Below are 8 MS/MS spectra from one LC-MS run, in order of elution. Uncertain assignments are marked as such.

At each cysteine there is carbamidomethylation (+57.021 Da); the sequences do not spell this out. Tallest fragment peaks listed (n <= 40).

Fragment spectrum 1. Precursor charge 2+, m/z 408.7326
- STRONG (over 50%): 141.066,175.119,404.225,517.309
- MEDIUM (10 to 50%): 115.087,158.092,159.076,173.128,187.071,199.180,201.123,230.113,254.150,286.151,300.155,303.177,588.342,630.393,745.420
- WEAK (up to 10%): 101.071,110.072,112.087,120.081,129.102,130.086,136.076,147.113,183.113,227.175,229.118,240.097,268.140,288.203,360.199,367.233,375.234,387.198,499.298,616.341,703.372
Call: ADLLTQR 99%
Error: +0.6 ppm
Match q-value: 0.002
Neutral mass: 815.451 Da
Ion assignments:
ion	m/z
y1+	175.119
y2+	303.177
y3+	404.225
y4+	517.309
y5+	630.393
y6+	745.420
b2+	187.071
b3+	300.155
y1-NH3+	158.092
y2-NH3+	286.151
y3-NH3+	387.198
y4-H2O+	499.298
a2+	159.076
internal LL-CO	199.180
internal DL-CO	201.123
internal LL	227.175
internal DL	229.118
internal TQ	230.113
Imm-Q	101.071
Imm-R-NH3	112.087

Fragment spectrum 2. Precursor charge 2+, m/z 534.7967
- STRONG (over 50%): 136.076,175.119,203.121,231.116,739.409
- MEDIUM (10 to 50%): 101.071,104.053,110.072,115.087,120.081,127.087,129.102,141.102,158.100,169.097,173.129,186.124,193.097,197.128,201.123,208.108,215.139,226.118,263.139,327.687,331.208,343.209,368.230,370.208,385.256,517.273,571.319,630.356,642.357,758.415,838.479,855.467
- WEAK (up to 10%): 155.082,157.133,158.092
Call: NVPQLADVGR 85%; or something else 15%
Error: +6.1 ppm
Neutral mass: 1067.579 Da
Ion assignments:
ion	m/z
y1+	175.119
y3+	331.208
y5+	517.273
y6+	630.356
y7+	758.415
y8+	855.467
y1-NH3+	158.092
a2+	186.124
Imm-Q	101.071

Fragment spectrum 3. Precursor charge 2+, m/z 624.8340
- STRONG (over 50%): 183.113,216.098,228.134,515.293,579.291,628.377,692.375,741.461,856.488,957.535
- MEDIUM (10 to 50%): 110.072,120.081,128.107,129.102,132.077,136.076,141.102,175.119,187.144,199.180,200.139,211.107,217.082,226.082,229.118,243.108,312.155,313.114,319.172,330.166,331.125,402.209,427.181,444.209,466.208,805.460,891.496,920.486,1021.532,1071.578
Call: INTDLIIM[Oxidation]GSR 99%
Error: -0.7 ppm
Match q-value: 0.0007
Neutral mass: 1247.653 Da
Ion assignments:
ion	m/z
y1+	175.119
y3+	319.172
y4+	466.208
y5+	579.291
y6+	692.375
y7+	805.460
y8+	920.486
y9+	1021.532
b2+	228.134
b4+	444.209
y4-CH4SO+	402.209
y5-CH4SO+	515.293
y6-CH4SO+	628.377
y7-CH4SO+	741.461
y8-CH4SO+	856.488
y9-CH4SO+	957.535
y10-CH4SO+	1071.578
b2-NH3+	211.107
b3-NH3+	312.155
b4-NH3+	427.181
a2+	200.139
internal NTD-H2O	313.114
internal TDL	330.166
internal NTD	331.125

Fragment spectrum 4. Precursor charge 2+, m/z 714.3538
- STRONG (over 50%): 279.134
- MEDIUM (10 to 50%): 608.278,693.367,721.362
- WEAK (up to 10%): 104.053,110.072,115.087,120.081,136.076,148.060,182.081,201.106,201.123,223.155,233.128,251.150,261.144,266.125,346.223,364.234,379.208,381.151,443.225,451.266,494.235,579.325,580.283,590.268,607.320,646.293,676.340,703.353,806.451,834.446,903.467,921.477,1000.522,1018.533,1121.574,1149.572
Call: GGIDGAHILSPMPY 99%
Error: +1.1 ppm
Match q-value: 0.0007
Neutral mass: 1426.693 Da
Ion assignments:
ion	m/z
y1+	182.081
y2+	279.134
b7+	608.278
b8+	721.362
b9+	834.446
b10+	921.477
b11+	1018.533
b12+	1149.572
b7-H2O+	590.268
b8-H2O+	703.353
b10-H2O+	903.467
b11-H2O+	1000.522
a7+	580.283
a8+	693.367
a9+	806.451
a12+	1121.574
internal LS	201.123
internal HI-CO	223.155
internal HI	251.150
internal GAH	266.125
internal HIL	364.234
internal GAHI	379.208
internal DGAH	381.151
internal HILS	451.266
Imm-M	104.053
Imm-H	110.072
Imm-Y	136.076

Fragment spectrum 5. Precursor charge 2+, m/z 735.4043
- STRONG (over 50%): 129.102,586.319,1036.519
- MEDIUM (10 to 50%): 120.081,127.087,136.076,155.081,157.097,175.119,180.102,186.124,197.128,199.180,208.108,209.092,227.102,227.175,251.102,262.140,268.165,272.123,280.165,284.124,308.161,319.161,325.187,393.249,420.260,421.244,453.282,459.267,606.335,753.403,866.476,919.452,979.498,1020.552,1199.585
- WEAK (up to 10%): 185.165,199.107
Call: QPVLIFGEPGLGKD 90%
Error: +1.0 ppm
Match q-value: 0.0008
Neutral mass: 1468.794 Da
Ion assignments:
ion	m/z
y2+	262.140
y3+	319.161
y6+	586.319
y9+	919.452
b3+	325.187
b2-H2O+	208.108
b2-NH3+	209.092
b3-NH3+	308.161
b4-H2O+	420.260
b4-NH3+	421.244
b8-H2O+	866.476
b10-H2O+	1020.552
internal PGL	268.165
internal GEP	284.124
internal PGLGK	453.282
Imm-F	120.081

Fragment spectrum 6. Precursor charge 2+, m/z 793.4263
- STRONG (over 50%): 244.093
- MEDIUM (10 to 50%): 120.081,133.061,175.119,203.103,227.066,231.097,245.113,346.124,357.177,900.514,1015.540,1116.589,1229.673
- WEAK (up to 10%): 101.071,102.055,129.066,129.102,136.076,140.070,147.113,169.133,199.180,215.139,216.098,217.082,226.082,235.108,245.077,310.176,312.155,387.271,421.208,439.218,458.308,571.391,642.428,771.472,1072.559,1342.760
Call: DQLITDEEALALVR 99%
Error: +1.4 ppm
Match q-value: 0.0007
Neutral mass: 1584.838 Da
Ion assignments:
ion	m/z
y1+	175.119
y3+	387.271
y4+	458.308
y5+	571.391
y6+	642.428
y7+	771.472
y8+	900.514
y9+	1015.540
y10+	1116.589
y11+	1229.673
y12+	1342.760
b2+	244.093
b3+	357.177
b2-H2O+	226.082
b2-NH3+	227.066
a2+	216.098
internal IT	215.139
internal TD	217.082
internal DE	245.077
internal TDE	346.124
Imm-Q	101.071
Imm-E	102.055

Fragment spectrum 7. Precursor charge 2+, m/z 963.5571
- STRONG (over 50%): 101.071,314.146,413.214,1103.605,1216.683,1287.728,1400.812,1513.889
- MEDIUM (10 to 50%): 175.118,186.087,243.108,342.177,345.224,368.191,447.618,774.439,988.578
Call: ANQVLIALDTITNTIGIR 99%
Error: +2.6 ppm
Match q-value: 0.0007
Neutral mass: 1925.100 Da
Ion assignments:
ion	m/z
y1+	175.118
y3+	345.224
y7+	774.439
y9+	988.578
y10+	1103.605
y11+	1216.683
y12+	1287.728
y13+	1400.812
y14+	1513.889
b2+	186.087
b3+	314.146
b4+	413.214
internal NQ	243.108
internal NQV	342.177
Imm-Q	101.071

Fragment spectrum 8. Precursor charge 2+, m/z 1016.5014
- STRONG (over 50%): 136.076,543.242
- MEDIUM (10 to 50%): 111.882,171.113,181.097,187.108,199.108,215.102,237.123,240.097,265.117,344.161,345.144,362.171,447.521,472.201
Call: DVEQAIQQLTVTYPTYY 70%; or something else 30%
Neutral mass: 2030.988 Da
Ion assignments:
ion	m/z
y2+	345.144
b2+	215.102
b4+	472.201
b5+	543.242
a2+	187.108
internal PT-CO	171.113
internal PT-H2O	181.097
internal PT	199.108
internal TY-CO	237.123
internal TY	265.117
internal TYP-H2O	344.161
internal TYP	362.171
Imm-Y	136.076

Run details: Source organism: Synechococcus elongatus PCC 7942 = FACHB-805. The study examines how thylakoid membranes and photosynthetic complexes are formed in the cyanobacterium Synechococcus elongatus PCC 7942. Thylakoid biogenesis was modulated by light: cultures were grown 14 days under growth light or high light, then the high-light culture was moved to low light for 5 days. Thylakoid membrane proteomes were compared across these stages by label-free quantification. Enzymatic digestion was performed using trypsin. What were the spectra measured on? Q Exactive.